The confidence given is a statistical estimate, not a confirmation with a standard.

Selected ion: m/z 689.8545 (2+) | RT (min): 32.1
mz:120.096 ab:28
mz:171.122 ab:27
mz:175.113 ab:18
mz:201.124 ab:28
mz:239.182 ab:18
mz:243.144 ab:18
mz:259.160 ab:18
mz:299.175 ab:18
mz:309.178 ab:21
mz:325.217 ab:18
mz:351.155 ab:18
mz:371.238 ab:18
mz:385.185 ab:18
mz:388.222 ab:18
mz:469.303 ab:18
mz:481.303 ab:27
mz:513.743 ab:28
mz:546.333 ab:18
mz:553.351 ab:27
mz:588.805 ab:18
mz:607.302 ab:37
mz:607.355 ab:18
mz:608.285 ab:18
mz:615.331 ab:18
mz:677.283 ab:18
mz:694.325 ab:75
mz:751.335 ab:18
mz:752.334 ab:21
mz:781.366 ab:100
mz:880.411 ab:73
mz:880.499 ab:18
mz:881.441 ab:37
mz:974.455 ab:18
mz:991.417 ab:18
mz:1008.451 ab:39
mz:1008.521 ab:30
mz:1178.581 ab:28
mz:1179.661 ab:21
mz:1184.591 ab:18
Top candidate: SLGLQVSSPGYDR (99%)
Modified residues: none
Chemical formula: C59H95N17O21
Calculated monoisotopic mass: 1377.6888 Da
Intensity explained: 45%
Bonds covered: 7 of 12
Observed mass: 1377.694 Da
Order not shown by the fragments: S1-L2, G3-L4, P9-D12
Annotation:
175.113	y1
201.124	b2
299.175	internal-GLQ
371.238	b4
607.302	y5
677.283	y6-NH3
694.325	y6
781.366	y7
880.411	y8
991.417	y9-NH3
1008.451	y9
1178.581	y11

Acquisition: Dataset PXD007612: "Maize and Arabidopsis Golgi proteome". The study covers Arabidopsis thaliana and Zea mays. The peptides result from digestion with trypsin. The instrument used was TripleTOF 5600.